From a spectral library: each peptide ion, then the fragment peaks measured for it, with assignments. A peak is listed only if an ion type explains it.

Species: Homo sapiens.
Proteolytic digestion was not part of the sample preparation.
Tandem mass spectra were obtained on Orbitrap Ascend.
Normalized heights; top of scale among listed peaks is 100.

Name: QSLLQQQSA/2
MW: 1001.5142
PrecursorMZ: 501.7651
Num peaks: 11
159.077 28 y2-H2O
177.087 100 y2
216.098 33 b2
287.135 31 y3-H2O
311.172 24 b3-H2O
329.182 54 b3
424.256 32 b4-H2O
442.266 80 b4
552.313 65 b5-H2O
570.325 49 b5
698.384 33 b6
Probability: 99%

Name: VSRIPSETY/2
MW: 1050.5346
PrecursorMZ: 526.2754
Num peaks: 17
136.076 63 imm Y
182.081 42 y1
187.108 16 b2
265.118 16 y2-H2O
283.129 38 y2
343.209 11 b3
428.298 5 a4
456.292 17 b4
596.256 5 y5
640.377 12 b6
741.426 21 a7
769.422 100 b7
842.474 11 a8
852.463 18 b8-H2O
870.471 73 b8
934.470 6 y8-H2O
952.477 9 y8
Probability: 99%

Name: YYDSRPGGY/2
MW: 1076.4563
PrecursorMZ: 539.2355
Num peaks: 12
136.076 63 imm Y
155.082 4 int(PG)
182.081 5 y1
299.139 40 a2
327.134 4 b2
359.165 6 int(DSR)
393.177 7 y4
549.278 3 y5
636.310 34 y6
685.290 4 b5
751.337 100 y7
914.402 42 y8
Probability: 99%

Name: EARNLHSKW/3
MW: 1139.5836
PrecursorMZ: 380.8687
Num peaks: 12
110.071 86 imm H
159.092 100 imm W
279.145 18 y4++
420.223 21 y3
453.222 33 b4-H2O
459.750 17 b8-H2O++
471.231 37 b4
556.321 14 a5
557.283 17 y4
566.306 18 b5-H2O
584.315 23 b5
936.499 50 b8
Probability: 98%